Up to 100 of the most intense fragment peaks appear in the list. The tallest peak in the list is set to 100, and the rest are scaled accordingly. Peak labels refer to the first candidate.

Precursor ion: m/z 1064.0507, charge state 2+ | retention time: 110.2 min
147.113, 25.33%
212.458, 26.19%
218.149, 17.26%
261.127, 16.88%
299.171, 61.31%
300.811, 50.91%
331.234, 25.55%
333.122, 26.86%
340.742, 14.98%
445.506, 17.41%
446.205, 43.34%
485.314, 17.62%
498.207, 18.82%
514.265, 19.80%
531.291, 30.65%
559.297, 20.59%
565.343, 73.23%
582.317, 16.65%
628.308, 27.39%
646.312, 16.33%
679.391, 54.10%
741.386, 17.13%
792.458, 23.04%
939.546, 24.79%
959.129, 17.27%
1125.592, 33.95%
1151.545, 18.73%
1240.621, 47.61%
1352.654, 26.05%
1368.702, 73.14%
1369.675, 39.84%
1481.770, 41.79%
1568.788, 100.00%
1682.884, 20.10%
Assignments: 147.11 is y1, 218.15 is y2, 261.13 is int(M[Oxidation]L), 299.17 is b3, 331.23 is y3, 333.12 is int(GQM[Oxidation]), 446.21 is b4, 531.29 is a5, 559.30 is b5, 565.34 is y5, 628.31 is b6-H2O, 646.31 is b6, 679.39 is y6, 741.39 is y13++, 792.46 is y7, 939.55 is y8, 1125.59 is y10, 1240.62 is y11, 1368.70 is y12, 1481.77 is y13, 1568.79 is y14
Candidates:
- LGQM[Oxidation]LSIQDDAFINPHLAK 99%
Modified residues: oxidation on M4; Elemental formula: C94H151N25O29S; Share of listed intensity explained: 72%; Source protein: Atypical kinase COQ8A, mitochondrial (Coq8a, Q5BJQ0); Protein positions: 278-296; Observed mass: 2126.087 Da; Residues the ladder does not order: L1-Q3, D10-A11, P15-H16

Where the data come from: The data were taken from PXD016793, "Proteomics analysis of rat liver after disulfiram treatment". The biological source of the sample is Rattus norvegicus. Conditions of this sample: strain: Sprague-Dawley; material: liver; treatment: none (standard diet alone); dose: 0 mg/kg body weight; medium: standard diet; time: 12 weeks. Enzyme used for proteolysis: trypsin. The spectra come from Q Exactive, and fragmentation was by HCD.